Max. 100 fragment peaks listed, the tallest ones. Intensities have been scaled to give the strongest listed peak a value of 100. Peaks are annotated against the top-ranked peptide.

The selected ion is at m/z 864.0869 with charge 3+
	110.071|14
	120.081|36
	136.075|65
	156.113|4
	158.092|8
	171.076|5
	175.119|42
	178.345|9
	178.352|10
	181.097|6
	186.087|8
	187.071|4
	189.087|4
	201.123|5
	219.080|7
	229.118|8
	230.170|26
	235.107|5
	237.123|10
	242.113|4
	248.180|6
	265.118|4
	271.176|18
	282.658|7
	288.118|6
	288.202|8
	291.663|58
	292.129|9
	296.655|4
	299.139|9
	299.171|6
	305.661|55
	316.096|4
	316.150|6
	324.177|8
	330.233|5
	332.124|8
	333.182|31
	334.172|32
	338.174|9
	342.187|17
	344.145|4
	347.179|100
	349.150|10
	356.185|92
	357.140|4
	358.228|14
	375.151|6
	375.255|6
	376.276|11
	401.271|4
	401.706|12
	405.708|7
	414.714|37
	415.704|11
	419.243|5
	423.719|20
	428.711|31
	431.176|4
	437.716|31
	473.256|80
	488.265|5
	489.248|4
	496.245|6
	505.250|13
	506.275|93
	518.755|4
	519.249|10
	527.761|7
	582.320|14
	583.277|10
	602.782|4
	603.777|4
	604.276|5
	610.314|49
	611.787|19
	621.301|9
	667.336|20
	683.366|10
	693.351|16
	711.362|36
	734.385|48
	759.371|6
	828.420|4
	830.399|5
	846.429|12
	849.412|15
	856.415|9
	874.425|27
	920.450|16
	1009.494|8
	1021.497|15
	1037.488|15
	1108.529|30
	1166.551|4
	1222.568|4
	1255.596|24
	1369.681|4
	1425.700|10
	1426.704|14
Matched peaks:
| m/z | ion |
|---|---|
| 175.119 | y1 +R |
| 288.202 | y2 +L |
| 419.243 | y3 +M |
| 506.275 | y4 +S |
| 621.301 | y5 +D |
| 734.385 | y6 +L |
| 849.412 | y7 +D |
| 920.450 | y8 +A |
| 1021.497 | y9 +T |
| 1108.529 | y10 +S |
| 1255.596 | y11 +F |
| 1425.700 | y13 +GL |
| 358.228 | b1 +(tmt)-Q |
| 473.256 | b2 +D |
| 610.314 | b3 +H |
| 305.661 | b3^2 |
| 711.362 | b4 +T |
| 356.185 | b4^2 |
| 874.425 | b5 +Y |
| 437.716 | b5^2 |
| 1037.488 | b6 +Y |
| 519.249 | b6^2 |
| 583.277 | b7^2 +Q |
| 1222.568 | b8 +G |
| 611.787 | b8^2 |
| 158.092 | y1-NH3 |
| 271.176 | y2-NH3 |
| 488.265 | y4-H2O |
| 489.248 | y4-NH3 |
| 604.276 | y5-NH3 |
| 296.655 | b3-H2O^2 |
| 693.351 | b4-H2O |
| 347.179 | b4-H2O^2 |
| 856.415 | b5-H2O |
| 428.711 | b5-H2O^2 |
| 602.782 | b8-H2O^2 |
| 330.233 | a1 |
| 582.320 | a3 |
| 683.366 | a4 |
| 846.429 | a5 |
| 1009.494 | a6 |
| 171.076 | int. ST-H2O |
| 186.087 | int. QG |
| 187.071 | int. AD |
| 189.087 | int. ST |
| 201.123 | int. DL-CO |
| 219.080 | int. SM |
| 229.118 | int. DL |
| 235.107 | int. FS |
| 237.123 | int. TY-CO |
| 265.118 | int. TY |
| 288.118 | int. TAD |
| 292.129 | int. YQ |
| 299.171 | int. QGL |
| 316.150 | int. LDS |
| 344.145 | int. DLD |
| 349.150 | int. YQG |
| 375.151 | int. STAD |
| 431.176 | int. DLDS |
| 110.071 | H immonium |
| 120.081 | F immonium |
| 136.075 | Y immonium |
| 230.170 | cleaved tag |
| 1426.704 | y13 iso1 |
Best candidate: (tmt)-QDHTYYQGLFSTADLDSMLR
Probability: 99%
Elemental formula: C111[13C]4H173N28[15N]O37S
Calculated mass: 2589.2372 Da
Share of listed intensity explained: 76%
Bonds covered: 19 of 19
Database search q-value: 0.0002
Organism: Homo sapiens

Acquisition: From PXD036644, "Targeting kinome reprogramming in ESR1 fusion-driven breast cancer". Species in the dataset: Homo sapiens and Mus musculus. Recorded for this sample: material: patient-derived xenograft tumor; clinical group: ER-positive breast cancer; fraction: 04. Digestion protease: trypsin. Instrument: LTQ Orbitrap (fragmentation by HCD).